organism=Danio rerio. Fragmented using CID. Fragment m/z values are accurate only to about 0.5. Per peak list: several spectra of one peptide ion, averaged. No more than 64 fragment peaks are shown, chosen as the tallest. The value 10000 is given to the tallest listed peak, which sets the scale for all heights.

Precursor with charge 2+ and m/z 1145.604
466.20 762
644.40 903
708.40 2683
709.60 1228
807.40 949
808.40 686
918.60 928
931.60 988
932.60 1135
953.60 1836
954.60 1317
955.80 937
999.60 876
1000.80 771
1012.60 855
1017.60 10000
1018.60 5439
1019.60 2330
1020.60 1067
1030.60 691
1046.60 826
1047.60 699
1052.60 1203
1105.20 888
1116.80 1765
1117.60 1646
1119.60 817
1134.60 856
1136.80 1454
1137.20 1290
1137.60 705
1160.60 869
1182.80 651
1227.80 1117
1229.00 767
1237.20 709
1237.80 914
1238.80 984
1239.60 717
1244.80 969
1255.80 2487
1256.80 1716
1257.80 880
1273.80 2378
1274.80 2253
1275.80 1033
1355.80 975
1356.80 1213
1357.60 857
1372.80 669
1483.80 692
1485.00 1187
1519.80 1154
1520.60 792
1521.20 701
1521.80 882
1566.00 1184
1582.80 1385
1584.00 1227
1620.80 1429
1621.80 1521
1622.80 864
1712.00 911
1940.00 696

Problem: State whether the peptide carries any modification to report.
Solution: Yes, the peptide has oxidation on M20.

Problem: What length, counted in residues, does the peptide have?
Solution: It contains 21 residues.

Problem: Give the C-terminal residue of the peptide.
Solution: The residue is lysine (K).

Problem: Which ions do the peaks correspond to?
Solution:
mz,ion
466.20,y4
708.40,y6 +EI
807.40,y7 +V
1017.60,y9 +PL
1116.80,y10 +V
1244.80,y11 +Q
1372.80,y12 +Q
1519.80,y13 +F
1620.80,y14 +T
931.60,y17^2 +GAL
918.60,b9
1046.60,b10 +Q
1273.80,b12 +QV
1483.80,b14 +PL
1582.80,b15 +V
1712.00,b16 +E
1940.00,b18 +ID
999.60,y9-18
1355.80,y12-17
1255.80,b12-18
1566.00,b15-17
1136.80,p-18^2
709.60,y6 iso1
1018.60,y9 iso1
1047.60,b10 iso1
1256.80,b12-18 iso1
1274.80,b12 iso1
1584.00,b15 iso1
1621.80,y14 iso1

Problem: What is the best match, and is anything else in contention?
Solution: LLSDGALTFQQVPLVEIDGM[+15.9949]K
Estimated probability: 99%

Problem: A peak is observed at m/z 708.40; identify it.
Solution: The annotation at m/z 708.40 is y6, which stands for the last 6 residues (EIDGMK), charge 1+.

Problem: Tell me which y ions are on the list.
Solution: y4, y6, y7, y9, y10, y11, y12, y13, y14 and y17.

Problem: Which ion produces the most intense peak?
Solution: Identity of m/z 1017.60: y9 - the last 9 residues (PLVEIDGMK), charge 1+.